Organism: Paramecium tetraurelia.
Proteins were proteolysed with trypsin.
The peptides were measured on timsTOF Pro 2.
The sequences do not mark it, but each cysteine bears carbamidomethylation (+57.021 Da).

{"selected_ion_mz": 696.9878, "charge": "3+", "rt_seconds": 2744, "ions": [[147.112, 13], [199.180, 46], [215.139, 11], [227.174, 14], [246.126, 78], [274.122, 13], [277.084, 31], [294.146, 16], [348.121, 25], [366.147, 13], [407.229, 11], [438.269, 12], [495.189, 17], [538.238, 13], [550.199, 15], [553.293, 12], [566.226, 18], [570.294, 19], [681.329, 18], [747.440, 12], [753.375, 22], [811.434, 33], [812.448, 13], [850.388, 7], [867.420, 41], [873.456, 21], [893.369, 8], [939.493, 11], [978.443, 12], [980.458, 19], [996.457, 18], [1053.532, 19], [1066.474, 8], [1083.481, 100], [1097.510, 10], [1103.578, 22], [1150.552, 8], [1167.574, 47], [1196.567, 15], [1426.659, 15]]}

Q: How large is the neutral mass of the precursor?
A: Taking the proton mass 1.00728 off the m/z and then multiplying by 3 gives 2087.942 Da.

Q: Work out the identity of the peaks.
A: 147.112 y1, 215.139 internal IT, 246.126 a2, 274.122 b2, 277.084 internal EM(+15.99), 438.269 y3, 550.199 b4, 553.293 y4, 753.375 y6, 850.388 y7-NH3, 867.420 y7, 893.369 b7, 978.443 y8-H2O, 996.457 y8, 1066.474 y9-NH3, 1083.481 y9, 1196.567 y10, 1426.659 y12

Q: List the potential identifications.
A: CIEM(+15.99)ITEISENAEDYKK (99%)
Another precursor seems to contribute: LINNQIQYLM(+15.99)K (2+), giving 227.174 b2, 294.146 y2, 407.229 y3, 570.294 y4, 811.434 y6, 939.493 y7, 1053.532 y8, 1167.574 y9